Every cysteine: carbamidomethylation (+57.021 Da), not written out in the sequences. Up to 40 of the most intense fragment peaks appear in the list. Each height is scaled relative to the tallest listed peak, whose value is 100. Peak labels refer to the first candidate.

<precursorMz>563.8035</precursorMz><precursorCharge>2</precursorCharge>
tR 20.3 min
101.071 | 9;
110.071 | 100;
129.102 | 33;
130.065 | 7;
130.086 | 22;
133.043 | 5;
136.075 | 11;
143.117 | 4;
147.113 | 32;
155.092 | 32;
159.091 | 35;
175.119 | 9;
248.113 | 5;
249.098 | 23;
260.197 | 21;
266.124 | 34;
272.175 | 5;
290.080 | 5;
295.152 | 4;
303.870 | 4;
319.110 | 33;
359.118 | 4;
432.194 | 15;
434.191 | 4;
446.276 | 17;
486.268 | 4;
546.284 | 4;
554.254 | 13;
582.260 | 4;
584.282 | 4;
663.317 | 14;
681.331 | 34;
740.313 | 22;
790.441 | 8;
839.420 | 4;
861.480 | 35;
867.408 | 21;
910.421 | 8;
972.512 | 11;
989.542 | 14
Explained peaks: 101.071 is imm Q, 110.071 is imm H, 129.102 is y1-H2O, 130.086 is y1-NH3, 147.113 is y1, 159.091 is imm W, 248.113 is b2-H2O, 249.098 is b2-NH3, 260.197 is y2, 266.124 is b2, 446.276 is y3, 486.268 is y9-H2O^2+, 582.260 is b6, 663.317 is b7-H2O, 681.331 is b7, 790.441 is y7, 839.420 is a8, 861.480 is y8, 867.408 is b8, 972.512 is y9-NH3, 989.542 is y9
Assignment: HQASGTVWLK 0.99
PTMs: none; Elemental formula: C51H79N15O14; Precursor error: -0.6 ppm; Intensity explained: 71%; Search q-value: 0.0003; Source protein: Integrin alpha-7 (ITGA7, Q13683); Protein's organism: Homo sapiens; Observed mass: 1125.592 Da; Order not shown by the fragments: S4-T6

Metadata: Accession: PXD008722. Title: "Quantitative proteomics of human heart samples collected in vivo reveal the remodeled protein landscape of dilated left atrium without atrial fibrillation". Sample organism: Homo sapiens. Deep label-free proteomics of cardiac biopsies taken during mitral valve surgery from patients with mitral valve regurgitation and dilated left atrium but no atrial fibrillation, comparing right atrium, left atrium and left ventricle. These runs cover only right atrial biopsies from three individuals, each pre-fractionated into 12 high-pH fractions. Recorded for this sample: material: right atrium biopsy; clinical group: mitral valve regurgitation; fraction: 3. The peptides come from proteins digested with trypsin. Note that the data were acquired on Q Exactive with HCD fragmentation.